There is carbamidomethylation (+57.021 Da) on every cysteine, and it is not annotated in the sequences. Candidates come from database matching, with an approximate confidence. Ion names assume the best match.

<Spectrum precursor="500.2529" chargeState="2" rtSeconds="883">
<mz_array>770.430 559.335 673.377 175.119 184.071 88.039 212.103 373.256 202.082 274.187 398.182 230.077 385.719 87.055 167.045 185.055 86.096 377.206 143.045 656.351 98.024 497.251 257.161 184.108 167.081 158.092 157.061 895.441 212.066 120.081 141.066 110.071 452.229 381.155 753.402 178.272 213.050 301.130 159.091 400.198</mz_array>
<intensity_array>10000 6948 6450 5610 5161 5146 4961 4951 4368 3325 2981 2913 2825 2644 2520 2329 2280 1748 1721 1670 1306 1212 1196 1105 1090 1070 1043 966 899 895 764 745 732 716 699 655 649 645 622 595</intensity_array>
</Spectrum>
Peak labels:
ion	m/z
y1	175.119
y2	274.187
y3	373.256
y4	559.335
y5	673.377
y6	770.430
y6 2+	385.719
b2	230.077
y1-NH3	158.092
y2-NH3	257.161
y5-NH3	656.351
y6-NH3	753.402
y6-NH3 2+	377.206
b2-H2O	212.066
b2-NH3	213.050
a1	87.055
a2	202.082
int(PN-CO)	184.108
int(PN)	212.103
int(NW)	301.130
int(PNW)	398.182
int(NWV)	400.198
int(PNWV)	497.251
imm(D)	88.039
imm(W)	159.091
Peptide matches:
1. NDPNWVVR 0.99
Modifications: none; Elemental formula: C44H66N14O13; Error: -2.1 ppm; Explained intensity: 77%; Cleavages seen: 6 of 7; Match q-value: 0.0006; Neutral mass: 998.491 Da

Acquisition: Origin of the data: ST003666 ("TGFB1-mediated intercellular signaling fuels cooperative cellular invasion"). In terms of species, the sample is from Homo sapiens. Conditioned media from leader and follower cultures; label-free LC-MS/MS proteomics on Orbitrap Fusion Lumos, searched against human UniProtKB/Swiss-Prot. The sample: material: conditioned medium; strain: leader subpopulation. Digest: trypsin. Acquired on Thermo Orbitrap Fusion Lumos Tribrid with HCD.